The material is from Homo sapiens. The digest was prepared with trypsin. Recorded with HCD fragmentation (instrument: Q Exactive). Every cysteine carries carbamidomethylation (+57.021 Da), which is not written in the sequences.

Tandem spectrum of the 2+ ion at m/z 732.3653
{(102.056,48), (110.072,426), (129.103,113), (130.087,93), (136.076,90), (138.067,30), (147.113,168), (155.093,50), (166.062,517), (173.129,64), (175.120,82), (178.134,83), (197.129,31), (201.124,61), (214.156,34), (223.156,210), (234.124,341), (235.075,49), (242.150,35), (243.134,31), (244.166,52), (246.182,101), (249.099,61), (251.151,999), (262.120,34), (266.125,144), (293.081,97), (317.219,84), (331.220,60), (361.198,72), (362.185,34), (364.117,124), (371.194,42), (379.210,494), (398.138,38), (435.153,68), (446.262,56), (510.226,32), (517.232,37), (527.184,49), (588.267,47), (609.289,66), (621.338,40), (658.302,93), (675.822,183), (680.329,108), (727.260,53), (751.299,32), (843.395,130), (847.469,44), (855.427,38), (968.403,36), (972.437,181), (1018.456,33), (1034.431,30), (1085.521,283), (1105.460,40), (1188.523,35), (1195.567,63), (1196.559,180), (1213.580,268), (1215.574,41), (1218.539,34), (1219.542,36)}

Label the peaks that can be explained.
y1 +K 147.113; y2 +V 246.182; y3 +A 317.219; y4 +E 446.262; y5 +M[+31.9898] 609.289; y6 +A 680.329; y7 +Y 843.395; y8 +E 972.437; y9 +I 1085.521; y10 +Q 1213.580; y11++ +H 675.822; b2 +IH 251.151; b3 +Q 379.210; b5 +IE 621.338; b10 1218.539; y1-H2O 129.103; y1-NH3 130.087; y10-H2O 1195.567; y10-NH3 1196.559; b3-H2O 361.198; b3-NH3 362.185; a2 223.156; internal-QI-CO 214.156; internal-AM[+31.9898] 235.075; internal-QI 242.150; internal-IE 243.134; internal-HQ 266.125; internal-M[+31.9898]E 293.081; internal-AM[+31.9898]E 364.117; internal-QIE 371.194; internal-YAM[+31.9898] 398.138; internal-AM[+31.9898]EA 435.153; internal-EYAM[+31.9898] 527.184; immonium E 102.056; immonium H 110.072; immonium Y 136.076; b10 M+1 1219.542

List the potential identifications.
1. IHQIEYAM[+31.9898]EAVK (confidence 0.90)

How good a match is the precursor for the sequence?
That is an error of +2.3 ppm, since the calculated m/z is 732.3636.